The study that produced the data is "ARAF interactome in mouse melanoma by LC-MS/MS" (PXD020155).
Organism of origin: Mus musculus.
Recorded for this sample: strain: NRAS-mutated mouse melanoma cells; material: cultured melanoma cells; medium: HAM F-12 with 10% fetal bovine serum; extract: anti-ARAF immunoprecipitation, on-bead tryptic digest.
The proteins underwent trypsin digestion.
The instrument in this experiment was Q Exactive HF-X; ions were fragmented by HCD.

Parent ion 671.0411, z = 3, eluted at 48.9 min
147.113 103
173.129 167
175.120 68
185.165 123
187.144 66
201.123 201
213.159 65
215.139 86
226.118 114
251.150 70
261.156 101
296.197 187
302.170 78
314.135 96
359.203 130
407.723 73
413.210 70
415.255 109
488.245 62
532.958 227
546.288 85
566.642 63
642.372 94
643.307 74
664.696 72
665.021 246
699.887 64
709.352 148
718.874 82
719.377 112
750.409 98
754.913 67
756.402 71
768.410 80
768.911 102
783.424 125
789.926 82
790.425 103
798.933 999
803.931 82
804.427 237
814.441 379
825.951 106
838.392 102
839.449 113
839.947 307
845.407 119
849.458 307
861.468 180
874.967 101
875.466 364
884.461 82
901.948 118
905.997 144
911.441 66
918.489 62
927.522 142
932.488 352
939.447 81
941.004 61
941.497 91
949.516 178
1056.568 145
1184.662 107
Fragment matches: a2 = 173.13, y1 = 175.12, internal-LT-CO = 187.14, b2 = 201.12, internal-LT = 215.14, b3-H2O = 296.20, internal-SLT = 302.17, internal-PTD = 314.14, y3 = 359.20, y7^2 = 407.72, b4 = 415.26, y4 = 488.25, y15^3 = 566.64, y11^2 = 642.37, y12^2 = 699.89, y13^2 = 750.41, y14-H2O^2 = 789.93, y14-NH3^2 = 790.43, y14^2 = 798.93, y7 = 814.44, y15^2 = 849.46, y16^2 = 906.00, y8 = 927.52, y17-NH3^2 = 941.00, y17^2 = 949.52, y9 = 1056.57, y10 = 1184.66
Match: LSLTPTDVKELPTKEPSR
Conf.: 99%
Lower-ranked matches: nothing close
Modifications: none
Theoretical neutral mass: 2010.0997 Da
Mass error: +0.9 ppm
Backbone bonds with an ion: 14 of 17
Source protein: Ataxin-2-like protein (Atxn2l, Q7TQH0)
Position in protein: 502-519
Protein's organism: Mus musculus
Neutral mass: 2010.101 Da
Residues the ladder does not order: P12-K14, P16-S17